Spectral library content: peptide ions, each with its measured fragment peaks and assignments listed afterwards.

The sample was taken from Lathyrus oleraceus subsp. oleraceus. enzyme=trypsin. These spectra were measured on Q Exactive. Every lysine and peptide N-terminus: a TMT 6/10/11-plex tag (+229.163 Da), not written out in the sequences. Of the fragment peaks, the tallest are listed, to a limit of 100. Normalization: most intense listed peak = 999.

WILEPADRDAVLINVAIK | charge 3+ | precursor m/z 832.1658
* 110.072=161
* 120.081=72
* 136.076=27
* 169.097=27
* 169.133=50
* 173.150=73
* 175.119=54
* 175.156=22
* 186.153=59
* 188.160=43
* 197.128=46
* 199.180=31
* 200.140=24
* 214.118=21
* 226.118=22
* 227.175=27
* 228.134=43
* 229.167=22
* 230.170=691 cleaved tag
* 248.181=35
* 253.248=999
* 255.254=725
* 257.262=500
* 259.268=336
* 268.166=45
* 284.124=23 PAD internal
* 285.156=22 NVA internal
* 317.175=21
* 333.195=27
* 335.182=30
* 342.705=39
* 351.312=24
* 363.178=25
* 370.135=20
* 376.275=302 y1
* 388.254=115 a1
* 407.227=34
* 416.249=278 b1
* 423.198=39
* 443.306=32
* 489.359=121 y2
* 501.339=35 a2
* 523.251=28
* 529.333=170 b2
* 532.248=29
* 538.225=104
* 547.343=31
* 560.396=151 y3
* 584.360=22
* 609.263=29
* 642.418=134 b3
* 656.407=28
* 659.466=61 y4
* 734.912=30
* 743.467=22 a4
* 748.411=34 b11(2+)
* 771.460=308 b4
* 773.512=81 y5
* 838.451=25
* 846.367=38
* 855.489=189
* 886.593=34 y6
* 939.555=46 b6
* 941.504=39
* 954.557=124
* 998.526=75
* 999.677=44 y7
* 1016.481=43
* 1025.628=22
* 1053.624=239
* 1166.704=141
* 1170.184=51
* 1220.570=35
* 1279.791=124
* 1285.795=27
* 1325.696=109 b9
* 1396.743=52 b10
* 1440.911=133 y11
* 1504.902=32
* 1566.893=27
* 1568.917=27
* 1580.902=48 a12
* 1608.895=88 b12
* 1613.967=40
* 1641.964=72
* 1698.957=21
* 1721.984=40 b13
* 1724.034=137 y14
* 1836.037=203 b14
* 1838.097=32
* 1909.122=83
* 1934.092=36
* 1946.087=21
* 1965.153=49
* 2006.130=41 b16
* 2079.245=45 y17
* 2184.287=25
* 2339.369=48
* 2494.496=152 prec
* 2495.469=48
Match probability: 99%